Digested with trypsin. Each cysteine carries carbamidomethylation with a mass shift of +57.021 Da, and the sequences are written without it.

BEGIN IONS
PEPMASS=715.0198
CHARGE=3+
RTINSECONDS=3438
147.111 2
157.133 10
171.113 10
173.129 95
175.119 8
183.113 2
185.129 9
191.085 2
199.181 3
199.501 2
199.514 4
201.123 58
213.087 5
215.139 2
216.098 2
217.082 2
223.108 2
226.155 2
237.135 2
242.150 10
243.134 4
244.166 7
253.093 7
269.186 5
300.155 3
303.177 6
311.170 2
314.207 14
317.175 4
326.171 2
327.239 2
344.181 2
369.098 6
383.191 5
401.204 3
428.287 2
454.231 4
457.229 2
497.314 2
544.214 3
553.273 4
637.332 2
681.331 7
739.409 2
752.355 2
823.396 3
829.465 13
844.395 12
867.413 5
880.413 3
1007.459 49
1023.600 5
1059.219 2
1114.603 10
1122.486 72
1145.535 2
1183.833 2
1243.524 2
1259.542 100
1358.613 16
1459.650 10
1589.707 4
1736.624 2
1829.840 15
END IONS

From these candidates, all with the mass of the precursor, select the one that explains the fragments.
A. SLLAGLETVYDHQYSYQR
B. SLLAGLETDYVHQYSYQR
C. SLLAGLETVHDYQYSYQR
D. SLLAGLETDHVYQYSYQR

Candidate C. b and y ions matched: 10 for A, 9 for B, 12 for C and 10 for D.

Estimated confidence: 0.95
Interpreted peaks: 157.133: internal-LA-CO, 171.113: internal-GL, 173.129: a2, 175.119: y1, 183.113: b2-H2O, 185.129: internal-LA, 201.123: b2, 215.139: internal-LE-CO, 237.135: internal-VH, 242.150: internal-LAG, 243.134: internal-LE, 253.093: internal-HD, 300.155: internal-GLE, 303.177: y2, 314.207: b3, 326.171: internal-LET-H2O, 344.181: internal-LET, 401.204: internal-GLET, 544.214: internal-HDYQ, 553.273: y4, 844.395: y6, 1007.459: y7, 1122.486: y8, 1259.542: y9, 1358.613: y10, 1459.650: y11, 1829.840: y15